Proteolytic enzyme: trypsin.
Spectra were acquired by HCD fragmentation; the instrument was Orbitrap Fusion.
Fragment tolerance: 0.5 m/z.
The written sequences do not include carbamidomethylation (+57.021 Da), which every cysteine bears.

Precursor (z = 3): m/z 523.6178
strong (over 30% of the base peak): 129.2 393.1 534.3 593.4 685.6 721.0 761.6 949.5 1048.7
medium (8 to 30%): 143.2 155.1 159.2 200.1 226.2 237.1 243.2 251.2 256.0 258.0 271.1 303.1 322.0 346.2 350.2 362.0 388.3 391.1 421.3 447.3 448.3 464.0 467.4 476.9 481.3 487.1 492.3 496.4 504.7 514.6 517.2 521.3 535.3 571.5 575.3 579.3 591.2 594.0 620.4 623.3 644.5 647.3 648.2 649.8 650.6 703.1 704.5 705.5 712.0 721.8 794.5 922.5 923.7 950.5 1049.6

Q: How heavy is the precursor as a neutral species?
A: A neutral mass of 1567.832 Da follows from (m/z − 1.00728) × 3.

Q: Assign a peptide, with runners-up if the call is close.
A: GAAAIHVSTGGLSTAQK
Confidence in the match: confident, 99%

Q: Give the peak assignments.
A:
721.0 → y15++
129.2 → b2 or y1-H2O
534.3 → y5
593.4 → y12++
949.5 → y10
1048.7 → y11
685.6 → y14++
761.6 → y8
922.5 → b11
200.1 → b3
447.3 → y4
950.5 → y10 13C
703.1 → b16-H2O++
704.5 → y7
535.3 → y5 13C
1049.6 → y11 13C
271.1 → b4
620.4 → b7
647.3 → y6
923.7 → b11 13C
346.2 → y3
481.3 → y15+++
705.5 → y7 13C
649.8 → y13++
521.3 → b6
712.0 → b16++ or y15-H2O++

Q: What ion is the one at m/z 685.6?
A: m/z 685.6 corresponds to y14++, i.e. the last 14 residues (AIHVSTGGLSTAQK), charge 2+.